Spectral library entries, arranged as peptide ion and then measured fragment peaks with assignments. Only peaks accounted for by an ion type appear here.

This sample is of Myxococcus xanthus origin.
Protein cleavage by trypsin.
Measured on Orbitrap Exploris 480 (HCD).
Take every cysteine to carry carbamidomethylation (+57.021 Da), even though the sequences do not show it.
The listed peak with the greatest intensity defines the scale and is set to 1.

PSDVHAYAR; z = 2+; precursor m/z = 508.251
282.108 0.162 b3-H2O
300.118 0.666 b3
309.161 0.431 y5++
358.695 0.242 y6++
371.192 0.277 a4
399.187 0.186 b4
409.219 0.231 y3
416.209 0.163 y7++
450.720 0.071 y8-H2O++
459.725 0.488 y8++
480.256 0.698 y4
499.245 0.124 prec-H2O++
536.247 0.100 b5
607.281 0.072 b6
617.315 1.000 y5
716.383 0.378 y6
831.410 0.409 y7
900.427 0.056 y8-H2O
901.410 0.044 y8-NH3
918.441 0.712 y8
P(correct): 0.99